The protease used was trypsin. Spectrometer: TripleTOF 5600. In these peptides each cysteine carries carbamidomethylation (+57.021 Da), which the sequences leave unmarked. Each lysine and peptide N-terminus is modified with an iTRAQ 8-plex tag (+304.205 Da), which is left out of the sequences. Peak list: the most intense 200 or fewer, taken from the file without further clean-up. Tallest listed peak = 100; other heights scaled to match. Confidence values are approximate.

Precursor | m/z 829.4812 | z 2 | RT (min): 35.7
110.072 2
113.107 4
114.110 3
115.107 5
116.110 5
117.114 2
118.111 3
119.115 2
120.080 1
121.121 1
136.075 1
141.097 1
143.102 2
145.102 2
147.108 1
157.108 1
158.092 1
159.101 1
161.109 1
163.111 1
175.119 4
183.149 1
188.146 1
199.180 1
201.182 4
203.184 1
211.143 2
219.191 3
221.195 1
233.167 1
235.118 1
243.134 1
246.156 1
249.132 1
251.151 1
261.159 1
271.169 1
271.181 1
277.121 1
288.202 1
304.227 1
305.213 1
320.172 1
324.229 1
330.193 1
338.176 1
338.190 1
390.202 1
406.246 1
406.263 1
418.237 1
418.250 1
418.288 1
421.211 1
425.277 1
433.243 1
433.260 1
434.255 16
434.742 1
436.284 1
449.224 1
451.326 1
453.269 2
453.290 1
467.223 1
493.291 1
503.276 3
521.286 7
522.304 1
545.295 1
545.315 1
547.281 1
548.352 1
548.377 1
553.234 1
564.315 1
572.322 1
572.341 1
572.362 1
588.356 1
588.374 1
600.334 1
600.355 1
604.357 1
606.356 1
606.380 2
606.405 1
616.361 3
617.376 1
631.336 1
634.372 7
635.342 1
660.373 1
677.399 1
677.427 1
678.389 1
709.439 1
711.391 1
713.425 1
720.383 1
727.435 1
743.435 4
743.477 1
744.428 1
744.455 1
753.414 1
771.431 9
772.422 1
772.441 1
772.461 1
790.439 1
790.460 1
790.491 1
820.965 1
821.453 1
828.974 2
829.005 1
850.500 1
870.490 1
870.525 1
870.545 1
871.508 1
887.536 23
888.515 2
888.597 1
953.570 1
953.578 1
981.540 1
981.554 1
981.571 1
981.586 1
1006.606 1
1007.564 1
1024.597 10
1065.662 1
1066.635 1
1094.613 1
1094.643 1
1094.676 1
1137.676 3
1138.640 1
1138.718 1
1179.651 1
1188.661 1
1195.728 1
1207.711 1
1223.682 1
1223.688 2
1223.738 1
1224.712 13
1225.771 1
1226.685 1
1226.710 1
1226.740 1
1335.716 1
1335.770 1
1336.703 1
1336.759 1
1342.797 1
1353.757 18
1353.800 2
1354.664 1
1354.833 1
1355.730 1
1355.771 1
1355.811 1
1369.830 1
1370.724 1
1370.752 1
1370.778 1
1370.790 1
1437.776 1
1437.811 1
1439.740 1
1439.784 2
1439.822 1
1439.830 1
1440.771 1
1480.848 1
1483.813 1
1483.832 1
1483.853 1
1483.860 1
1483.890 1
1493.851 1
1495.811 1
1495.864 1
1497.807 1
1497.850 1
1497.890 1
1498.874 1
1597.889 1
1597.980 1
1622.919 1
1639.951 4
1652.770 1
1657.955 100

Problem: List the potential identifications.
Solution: {"ESLHPLLEFLR": 0.99}

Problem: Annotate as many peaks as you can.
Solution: immonium H = 110.072; tag reporter = 113.107; tag reporter = 114.110; tag reporter = 115.107; tag reporter = 116.110; tag reporter = 117.114; tag reporter = 118.111; tag reporter = 119.115; tag reporter = 121.121; y1-H2O = 157.108; y1-NH3 = 158.092; y1 = 175.119; internal PL-CO = 183.149; internal PL = 211.143; internal FL-CO = 233.167; internal HP = 235.118; internal LE = 243.134; internal LH = 251.151; internal FL = 261.159; internal EF = 277.121; y2 = 288.202; whole tag = 305.213; internal PLL = 324.229; internal LEF = 390.202; a1 = 406.263; y3-NH3 = 418.250; b1 = 434.255; b5++ = 434.742; internal PLLE = 453.269; a2 = 493.291; b2-H2O = 503.276; b2 = 521.286; y4 = 564.315; a3 = 606.380; b3-H2O = 616.361; b3 = 634.372; y5-NH3 = 660.373; y5 = 677.399; internal PLLEFL = 713.425; a4 = 743.435; b4-H2O = 753.414; b4 = 771.431; b4 M+1 = 772.441; y6 = 790.491; precursor-NH3++ = 820.965; y7 = 887.536; a6 = 953.570; b6 = 981.571; y8-NH3 = 1007.564; y8 = 1024.597; b7 = 1094.643; y9 = 1137.676; b8 = 1223.688; y10 = 1224.712; b9 = 1370.752; b10 = 1483.853; precursor = 1657.955

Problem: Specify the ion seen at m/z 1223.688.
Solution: The ion b8 gives the peak at m/z 1223.688; it corresponds to the first 8 residues (ESLHPLLE), charge 1+.

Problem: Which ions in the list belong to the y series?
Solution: y1, y2, y4, y5, y6, y7, y8, y9 and y10.

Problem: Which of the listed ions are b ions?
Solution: b1, b2, b3, b4, b5, b6, b7, b8, b9 and b10.